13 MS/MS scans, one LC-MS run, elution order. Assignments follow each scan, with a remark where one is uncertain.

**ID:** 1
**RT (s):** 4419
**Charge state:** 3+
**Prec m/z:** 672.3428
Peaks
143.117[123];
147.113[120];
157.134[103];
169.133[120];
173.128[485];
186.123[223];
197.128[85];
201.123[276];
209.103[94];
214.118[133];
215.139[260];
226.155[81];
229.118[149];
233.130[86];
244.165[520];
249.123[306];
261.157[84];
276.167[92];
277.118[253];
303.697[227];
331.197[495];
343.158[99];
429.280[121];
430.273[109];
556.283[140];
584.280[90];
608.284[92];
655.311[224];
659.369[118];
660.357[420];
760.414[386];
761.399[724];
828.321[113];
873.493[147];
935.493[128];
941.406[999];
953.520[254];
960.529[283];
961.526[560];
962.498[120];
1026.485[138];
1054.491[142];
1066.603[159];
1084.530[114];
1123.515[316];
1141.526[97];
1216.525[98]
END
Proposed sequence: LDFAHANDGISLTTQVSPK isolated at M+1 [moderate, 80%] or LDFAHANDGISLTTQ(deam)VSPK [very weak, 10%]
Either deamidation, or the instrument picked a heavier isotope.
Ions assigned (first sequence): y1 (147.11), y2 (244.17), y3 (331.20), y6 (659.37), y7 (760.41), y8 (873.49), y9 (960.53), b2 (229.12), b5 (584.28), b6 (655.31), b9 (941.41), b10 (1054.49), b11 (1141.53), y2-H2O (226.16), b11-H2O (1123.52), a2 (201.12), a5 (556.28), internal LT-H2O (197.13), internal AH (209.10), internal LT (215.14), y9 M+1 (961.53)

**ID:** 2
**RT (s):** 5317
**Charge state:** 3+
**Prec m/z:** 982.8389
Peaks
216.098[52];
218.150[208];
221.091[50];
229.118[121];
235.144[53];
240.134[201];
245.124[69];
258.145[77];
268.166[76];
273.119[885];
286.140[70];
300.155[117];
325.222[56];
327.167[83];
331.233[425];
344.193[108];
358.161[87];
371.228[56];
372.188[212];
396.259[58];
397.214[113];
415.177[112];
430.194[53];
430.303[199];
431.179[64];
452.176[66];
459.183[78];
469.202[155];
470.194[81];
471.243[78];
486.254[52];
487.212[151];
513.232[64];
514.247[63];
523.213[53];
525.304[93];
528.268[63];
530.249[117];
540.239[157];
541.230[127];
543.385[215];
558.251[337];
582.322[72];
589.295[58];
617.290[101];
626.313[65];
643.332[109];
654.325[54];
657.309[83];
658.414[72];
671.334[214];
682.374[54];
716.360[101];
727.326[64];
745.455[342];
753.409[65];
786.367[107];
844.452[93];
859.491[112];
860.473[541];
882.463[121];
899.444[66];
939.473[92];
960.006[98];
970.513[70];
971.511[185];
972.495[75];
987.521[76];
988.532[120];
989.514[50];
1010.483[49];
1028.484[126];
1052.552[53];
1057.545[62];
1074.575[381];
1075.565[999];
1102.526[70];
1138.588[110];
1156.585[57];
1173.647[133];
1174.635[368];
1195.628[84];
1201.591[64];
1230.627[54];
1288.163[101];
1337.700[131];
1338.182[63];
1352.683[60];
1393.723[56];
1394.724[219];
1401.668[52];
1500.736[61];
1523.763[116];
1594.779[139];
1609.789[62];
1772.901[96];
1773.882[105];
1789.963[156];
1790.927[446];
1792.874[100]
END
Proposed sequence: SGQVDAIDLEKPVAEGYVSQN(deam)SDLVLAK [strong, 90%] or SGQVDAIDLEKPVAEGYVSQ(deam)NSDLVLAK [very weak, 5%]
The peaks do not settle the modification site.
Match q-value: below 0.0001
Ions assigned (first sequence): y2 (218.15), y3 (331.23), y4 (430.30), y5 (543.39), y6 (658.41), y7 (745.46), y8 (860.47), y9 (988.53), y10 (1075.57), y11 (1174.64), y12 (1337.70), y13 (1394.72), y14 (1523.76), y15 (1594.78), y17 (1790.93), y18^2+ (960.01), y21^2+ (1138.59), y23^2+ (1230.63), y24^2+ (1288.16), b3 (273.12), b4 (372.19), b5 (487.21), b6 (558.25), b7 (671.33), b8 (786.37), b9 (899.44), b10 (1028.48), b11 (1156.59), b13 (1352.68), b16 (1609.79), b17 (1772.90), y9-H2O (970.51), y9-NH3 (971.51), y9-NH3^2+ (486.25), y10-H2O (1057.55), y17-NH3 (1773.88), b5-H2O (469.20), b5-NH3 (470.19), b6-H2O (540.24), b6-NH3 (541.23), b10-H2O (1010.48), a3 (245.12), a4 (344.19), internal SQ (216.10), internal GY (221.09), internal ID (229.12), internal EK-H2O (240.13), internal EK (258.15), internal PVA (268.17), internal VDA (286.14), internal DAI (300.16), internal KPV (325.22), internal DLE (358.16), internal LEK (371.23), internal KPVA (396.26), internal VSQN(deam) (430.19), internal N(deam)SDL (431.18), internal IDLE (471.24), internal PVAEGY (617.29)

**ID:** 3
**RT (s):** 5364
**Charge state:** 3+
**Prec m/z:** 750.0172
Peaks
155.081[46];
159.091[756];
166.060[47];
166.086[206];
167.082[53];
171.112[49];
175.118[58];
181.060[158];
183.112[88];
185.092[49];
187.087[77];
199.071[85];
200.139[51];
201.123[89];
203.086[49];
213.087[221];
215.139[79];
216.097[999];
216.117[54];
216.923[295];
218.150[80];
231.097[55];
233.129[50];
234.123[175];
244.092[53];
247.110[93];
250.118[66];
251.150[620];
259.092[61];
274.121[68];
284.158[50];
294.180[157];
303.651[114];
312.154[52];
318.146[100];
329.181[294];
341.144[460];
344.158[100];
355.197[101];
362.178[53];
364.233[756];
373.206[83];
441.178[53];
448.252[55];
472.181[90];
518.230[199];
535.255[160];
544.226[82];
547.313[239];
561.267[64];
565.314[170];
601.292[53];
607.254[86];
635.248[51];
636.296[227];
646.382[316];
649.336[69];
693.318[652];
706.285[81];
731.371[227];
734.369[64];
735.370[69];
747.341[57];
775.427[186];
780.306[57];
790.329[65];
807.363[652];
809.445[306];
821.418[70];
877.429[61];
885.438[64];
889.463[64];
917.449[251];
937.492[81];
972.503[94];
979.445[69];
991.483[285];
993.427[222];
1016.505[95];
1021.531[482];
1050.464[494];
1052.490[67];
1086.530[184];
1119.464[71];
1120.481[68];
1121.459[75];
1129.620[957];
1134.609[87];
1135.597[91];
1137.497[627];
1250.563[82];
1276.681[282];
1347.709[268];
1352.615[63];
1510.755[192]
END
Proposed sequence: VM(ox)AEAPSTEEVNYYVDTIAK isolated at M+2 [weak, 50%] or VM(ox)AEAPSTEEVN(deam)YYVDTIAK isolated at M+1 [weak, 40%]
Either deamidation, or the instrument picked a heavier isotope.
Ions assigned (first sequence): y2 (218.15), y5 (547.31), y6 (646.38), y7 (809.45), y8 (972.50), y9 (1086.53), b2 (247.11), b3 (318.15), b5 (518.23), y2-H2O (200.14), y2-NH3 (201.12), y9-NH3^2+ (535.26), y18-H2O^2+ (991.48), b2-CH4SO (183.11)

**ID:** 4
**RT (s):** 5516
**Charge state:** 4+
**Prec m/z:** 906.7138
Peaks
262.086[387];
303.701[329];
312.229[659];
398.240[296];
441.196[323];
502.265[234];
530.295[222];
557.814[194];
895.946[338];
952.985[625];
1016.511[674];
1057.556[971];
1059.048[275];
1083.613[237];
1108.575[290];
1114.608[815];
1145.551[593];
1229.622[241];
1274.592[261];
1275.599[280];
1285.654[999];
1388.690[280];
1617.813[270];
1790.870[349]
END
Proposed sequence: GDKKTPEVDQFYTPLLSSTMVSDELERPNVVK isolated at M+1 [weak, 60%] or none of these [weak, 40%]
Ions assigned: y9 (1083.61), y11 (1285.65), y16 (1790.87), y16^2+ (895.95), y19^2+ (1057.56), b5 (530.30), internal PEVD (441.20)

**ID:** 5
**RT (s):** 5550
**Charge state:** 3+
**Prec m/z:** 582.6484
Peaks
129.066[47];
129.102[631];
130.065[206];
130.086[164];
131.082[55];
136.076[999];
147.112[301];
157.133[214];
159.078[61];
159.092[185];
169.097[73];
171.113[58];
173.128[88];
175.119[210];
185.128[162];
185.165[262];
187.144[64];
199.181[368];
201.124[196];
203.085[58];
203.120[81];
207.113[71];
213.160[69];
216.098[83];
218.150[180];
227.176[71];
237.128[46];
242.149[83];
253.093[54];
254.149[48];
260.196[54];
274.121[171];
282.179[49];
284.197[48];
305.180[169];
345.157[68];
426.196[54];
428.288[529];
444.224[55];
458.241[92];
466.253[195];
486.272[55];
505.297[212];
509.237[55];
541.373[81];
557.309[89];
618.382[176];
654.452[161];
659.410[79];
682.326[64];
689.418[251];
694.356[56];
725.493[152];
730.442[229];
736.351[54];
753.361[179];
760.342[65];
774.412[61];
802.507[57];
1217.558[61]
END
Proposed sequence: TGN(deam)GITVGAGDLALSISAK [strong, 90%]
Ions assigned: y1 (147.11), y2 (218.15), y3 (305.18), y5 (505.30), y6 (618.38), y7 (689.42), y8 (802.51), b2 (159.08), y1-H2O (129.10), y1-NH3 (130.09), y2-NH3 (201.12), b5-H2O (426.20), a2 (131.08)

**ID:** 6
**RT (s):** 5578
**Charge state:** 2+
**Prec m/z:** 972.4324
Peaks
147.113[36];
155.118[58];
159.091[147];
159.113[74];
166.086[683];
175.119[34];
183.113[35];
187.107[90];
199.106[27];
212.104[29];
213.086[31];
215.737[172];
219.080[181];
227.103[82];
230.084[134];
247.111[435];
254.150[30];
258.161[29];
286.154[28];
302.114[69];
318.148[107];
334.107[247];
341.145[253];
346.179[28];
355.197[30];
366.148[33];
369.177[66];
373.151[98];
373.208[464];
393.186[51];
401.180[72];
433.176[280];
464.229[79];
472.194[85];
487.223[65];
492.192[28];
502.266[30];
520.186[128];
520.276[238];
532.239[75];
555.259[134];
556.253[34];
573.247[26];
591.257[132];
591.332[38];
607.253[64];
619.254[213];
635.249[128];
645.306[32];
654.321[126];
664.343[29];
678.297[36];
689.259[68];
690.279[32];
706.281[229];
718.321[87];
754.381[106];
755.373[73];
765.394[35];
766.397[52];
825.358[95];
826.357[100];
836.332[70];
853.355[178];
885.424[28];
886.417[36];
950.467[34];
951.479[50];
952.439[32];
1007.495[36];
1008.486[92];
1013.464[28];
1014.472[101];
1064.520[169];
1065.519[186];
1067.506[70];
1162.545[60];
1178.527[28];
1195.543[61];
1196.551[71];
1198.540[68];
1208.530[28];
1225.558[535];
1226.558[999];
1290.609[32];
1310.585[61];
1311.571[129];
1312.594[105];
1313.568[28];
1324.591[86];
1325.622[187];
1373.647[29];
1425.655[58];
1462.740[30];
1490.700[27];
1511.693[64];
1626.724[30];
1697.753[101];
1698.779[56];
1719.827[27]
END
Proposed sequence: VM(ox)ADWVPDQ(deam)MYAFPEK [strong, 95%]
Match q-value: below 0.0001
Ions assigned: y1 (147.11), y3 (373.21), y4 (520.28), y6 (754.38), y7 (885.42), y8 (1014.47), y10 (1226.56), y11 (1325.62), y12 (1511.69), y13 (1626.72), y14 (1697.75), b2 (247.11), b3 (318.15), b4 (433.18), b5 (619.25), b6 (718.32), y3-H2O (355.20), y4-H2O (502.27), y10-H2O (1208.53), b2-CH4SO (183.11), b3-CH4SO (254.15), b4-CH4SO (369.18), b5-CH4SO (555.26), b6-CH4SO (654.32), a5 (591.26), internal M(ox)AD (334.11), internal MYA (366.15), internal ADW (373.15), internal DWV (401.18), internal M(ox)ADW (520.19), imm. W (159.09)

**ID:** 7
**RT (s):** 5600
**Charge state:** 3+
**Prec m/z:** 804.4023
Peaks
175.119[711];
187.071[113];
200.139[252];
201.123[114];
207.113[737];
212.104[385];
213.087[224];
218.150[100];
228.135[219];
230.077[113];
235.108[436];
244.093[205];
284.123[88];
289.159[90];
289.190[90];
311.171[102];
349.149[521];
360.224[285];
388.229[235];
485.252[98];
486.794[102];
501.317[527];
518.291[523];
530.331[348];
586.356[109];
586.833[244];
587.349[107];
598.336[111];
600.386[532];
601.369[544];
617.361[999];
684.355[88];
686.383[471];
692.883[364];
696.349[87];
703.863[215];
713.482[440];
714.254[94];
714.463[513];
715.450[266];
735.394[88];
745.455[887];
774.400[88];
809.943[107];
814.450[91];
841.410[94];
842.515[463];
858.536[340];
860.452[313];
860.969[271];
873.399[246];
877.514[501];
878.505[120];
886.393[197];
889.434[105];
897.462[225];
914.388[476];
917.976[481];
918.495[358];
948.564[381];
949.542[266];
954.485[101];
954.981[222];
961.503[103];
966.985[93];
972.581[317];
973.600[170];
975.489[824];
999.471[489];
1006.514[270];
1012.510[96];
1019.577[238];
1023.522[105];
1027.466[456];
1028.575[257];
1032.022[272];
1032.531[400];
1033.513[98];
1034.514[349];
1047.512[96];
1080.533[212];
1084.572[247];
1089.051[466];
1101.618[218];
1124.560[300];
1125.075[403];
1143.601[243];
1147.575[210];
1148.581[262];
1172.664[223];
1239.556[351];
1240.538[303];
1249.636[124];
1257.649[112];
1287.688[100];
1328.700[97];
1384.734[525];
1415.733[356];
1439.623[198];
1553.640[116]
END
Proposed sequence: unidentified

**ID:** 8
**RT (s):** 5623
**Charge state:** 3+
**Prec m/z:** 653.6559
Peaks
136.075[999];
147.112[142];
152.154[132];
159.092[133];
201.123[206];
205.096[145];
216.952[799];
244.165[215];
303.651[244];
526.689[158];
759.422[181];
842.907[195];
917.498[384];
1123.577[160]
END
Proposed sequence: FGVNAEYLM(ox)SAEELQIK isolated at M+1 [moderate, 80%] or FGVN(deam)AEYLM(ox)SAEELQIK [very weak, 10%] or none of these [very weak, 10%]
Either deamidation, or the instrument picked a heavier isotope.
Ions assigned (first sequence): y1 (147.11), y6 (759.42), y8 (917.50), b2 (205.10), imm. Y (136.08)

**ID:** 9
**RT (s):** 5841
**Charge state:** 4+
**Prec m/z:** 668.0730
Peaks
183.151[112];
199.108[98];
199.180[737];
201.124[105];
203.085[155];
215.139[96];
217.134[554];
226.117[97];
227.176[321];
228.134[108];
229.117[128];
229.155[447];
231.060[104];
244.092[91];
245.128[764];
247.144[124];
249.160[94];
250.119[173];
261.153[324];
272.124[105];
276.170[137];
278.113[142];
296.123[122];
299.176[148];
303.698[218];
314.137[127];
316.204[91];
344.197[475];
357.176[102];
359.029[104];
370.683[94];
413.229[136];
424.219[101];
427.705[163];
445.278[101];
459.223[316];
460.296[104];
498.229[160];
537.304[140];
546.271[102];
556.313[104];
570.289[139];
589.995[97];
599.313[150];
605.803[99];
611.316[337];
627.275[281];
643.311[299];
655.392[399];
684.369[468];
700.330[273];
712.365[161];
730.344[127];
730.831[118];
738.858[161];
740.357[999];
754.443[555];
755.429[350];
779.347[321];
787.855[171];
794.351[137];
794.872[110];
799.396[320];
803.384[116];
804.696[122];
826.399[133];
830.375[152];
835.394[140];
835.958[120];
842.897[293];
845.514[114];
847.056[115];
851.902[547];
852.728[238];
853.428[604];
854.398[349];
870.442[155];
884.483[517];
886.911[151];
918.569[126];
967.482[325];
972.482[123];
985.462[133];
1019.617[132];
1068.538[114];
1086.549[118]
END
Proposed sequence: LPERDEINPEINEALVVEFYNK + a calcium ion in place of two protons (+37.947 Da) (site open) [strong, 90%]
Ions assigned: y2 (261.15), y3 (424.22), y5 (700.33), y6 (799.40), y12^2+ (738.86), y13^2+ (803.38), y14^2+ (851.90), y21^3+ (852.73), b5 (611.32), b6 (740.36), b6^2+ (370.68), b7 (853.43), b8 (967.48), b13^2+ (794.35), y12-NH3^2+ (730.34), y13-NH3^2+ (794.87), y14-H2O^2+ (842.90), a2 (183.15), a6 (712.37), internal EIN (357.18), internal PERD (498.23), internal PERDE (627.28)

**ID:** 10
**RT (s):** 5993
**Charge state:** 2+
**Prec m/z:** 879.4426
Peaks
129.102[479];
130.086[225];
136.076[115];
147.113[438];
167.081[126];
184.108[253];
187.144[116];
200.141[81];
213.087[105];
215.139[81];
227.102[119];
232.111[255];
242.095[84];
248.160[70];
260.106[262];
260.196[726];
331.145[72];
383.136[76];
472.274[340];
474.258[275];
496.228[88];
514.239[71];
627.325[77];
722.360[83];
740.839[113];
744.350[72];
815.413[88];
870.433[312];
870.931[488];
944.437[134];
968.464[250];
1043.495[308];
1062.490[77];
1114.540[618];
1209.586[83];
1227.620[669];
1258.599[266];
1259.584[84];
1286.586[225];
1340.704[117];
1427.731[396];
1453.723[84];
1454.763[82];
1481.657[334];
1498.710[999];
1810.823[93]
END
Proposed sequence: QMASILAVAESYPDLK + a sodium ion in place of a proton (+21.982 Da) (site open) [strong, 90%]
Ions assigned: y1 (147.11), y2 (260.20), y4 (472.27), y6 (722.36), y8 (944.44), y9 (1043.50), y10 (1114.54), y11 (1227.62), y12 (1340.70), y13 (1427.73), y15^2+ (815.41), b2 (260.11), b3 (331.15), b12 (1286.59), b14 (1498.71), y1-H2O (129.10), y1-NH3 (130.09), b2-H2O (242.10), b5-NH3 (514.24), b6-NH3 (627.33), b14-NH3 (1481.66), a2 (232.11), p-H2O^2+ (870.43), p-NH3^2+ (870.93), internal PD (213.09), imm. Y (136.08)

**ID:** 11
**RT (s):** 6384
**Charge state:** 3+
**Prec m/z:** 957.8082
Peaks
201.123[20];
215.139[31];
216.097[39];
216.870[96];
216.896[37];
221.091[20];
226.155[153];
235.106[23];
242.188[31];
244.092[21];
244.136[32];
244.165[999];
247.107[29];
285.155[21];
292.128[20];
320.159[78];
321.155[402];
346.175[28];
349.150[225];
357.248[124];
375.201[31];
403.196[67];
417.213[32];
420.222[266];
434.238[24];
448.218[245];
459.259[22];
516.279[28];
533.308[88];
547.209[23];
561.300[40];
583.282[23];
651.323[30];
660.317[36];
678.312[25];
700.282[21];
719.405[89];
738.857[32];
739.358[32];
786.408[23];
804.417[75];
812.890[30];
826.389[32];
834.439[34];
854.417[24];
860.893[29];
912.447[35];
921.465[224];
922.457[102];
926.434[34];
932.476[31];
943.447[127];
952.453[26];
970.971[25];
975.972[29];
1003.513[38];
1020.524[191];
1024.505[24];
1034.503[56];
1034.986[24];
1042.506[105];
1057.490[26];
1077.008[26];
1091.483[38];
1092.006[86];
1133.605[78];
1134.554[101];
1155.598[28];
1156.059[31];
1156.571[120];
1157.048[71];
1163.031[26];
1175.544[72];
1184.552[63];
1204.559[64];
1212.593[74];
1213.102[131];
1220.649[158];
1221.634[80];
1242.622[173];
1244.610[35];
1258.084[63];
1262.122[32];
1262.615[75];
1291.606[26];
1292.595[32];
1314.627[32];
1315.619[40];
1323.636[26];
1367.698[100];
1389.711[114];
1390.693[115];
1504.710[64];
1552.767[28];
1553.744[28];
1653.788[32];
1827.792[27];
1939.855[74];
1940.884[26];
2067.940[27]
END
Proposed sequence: no reliable match

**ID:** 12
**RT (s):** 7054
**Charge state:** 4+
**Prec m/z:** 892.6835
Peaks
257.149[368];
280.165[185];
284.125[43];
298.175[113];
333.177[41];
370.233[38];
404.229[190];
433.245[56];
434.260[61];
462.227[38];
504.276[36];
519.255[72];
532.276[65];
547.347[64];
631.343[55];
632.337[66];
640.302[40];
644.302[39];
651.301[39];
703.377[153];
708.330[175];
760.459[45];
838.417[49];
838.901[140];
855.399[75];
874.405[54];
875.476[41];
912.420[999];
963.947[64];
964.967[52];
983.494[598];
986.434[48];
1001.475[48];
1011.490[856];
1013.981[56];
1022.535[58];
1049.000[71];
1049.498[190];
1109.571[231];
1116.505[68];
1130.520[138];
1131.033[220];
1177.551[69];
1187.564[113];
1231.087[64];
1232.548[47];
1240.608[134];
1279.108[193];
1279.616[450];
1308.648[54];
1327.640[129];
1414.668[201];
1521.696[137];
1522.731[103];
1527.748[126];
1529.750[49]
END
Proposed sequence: RTYTEGFGVPSLYAVYQNPTGNAENIALDWAK with a sodium ion in place of a proton (+21.982 Da); the site is not settled [weak, 40%] or none of these [weak, 60%]
Ions assigned: y3 (404.23), y4 (519.26), y5 (632.34), y6 (703.38), y17^2+ (963.95), y19^2+ (1049.00), y20^2+ (1130.52), y23^2+ (1279.11), b5 (651.30), b6 (708.33), b7 (855.40), b8 (912.42), b9 (1011.49), b12 (1308.65), b11-H2O (1177.55), a9 (983.49), internal PSL-H2O (280.17), internal PSL (298.18), internal PSLYA (532.28), internal PSLYAV (631.34), y23^2+ M+1 (1279.62)

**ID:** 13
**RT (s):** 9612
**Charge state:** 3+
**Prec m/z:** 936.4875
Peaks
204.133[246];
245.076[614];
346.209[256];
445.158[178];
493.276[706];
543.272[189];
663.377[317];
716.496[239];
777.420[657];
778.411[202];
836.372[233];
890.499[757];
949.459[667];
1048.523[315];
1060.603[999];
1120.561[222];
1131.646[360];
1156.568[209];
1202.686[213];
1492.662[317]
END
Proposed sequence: VIN(deam)SGATAAYVAEDELAAGLLNGLFAAGK [moderate, 80%] or none of these [very weak, 20%]
Ions assigned: y2 (204.13), y4 (346.21), y5 (493.28), y7 (663.38), y8 (777.42), y9 (890.50), y11 (1060.60), y12 (1131.65), y13 (1202.69), b6 (543.27), b10 (949.46), b11 (1048.52), b15 (1492.66), internal ED (245.08)

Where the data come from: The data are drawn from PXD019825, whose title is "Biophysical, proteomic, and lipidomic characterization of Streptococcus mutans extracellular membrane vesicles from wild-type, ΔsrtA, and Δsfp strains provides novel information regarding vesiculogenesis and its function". Material from Streptococcus mutans serotype C was analysed. Proteolytic enzyme: trypsin. Measurements were performed with Q Exactive HF as the instrument.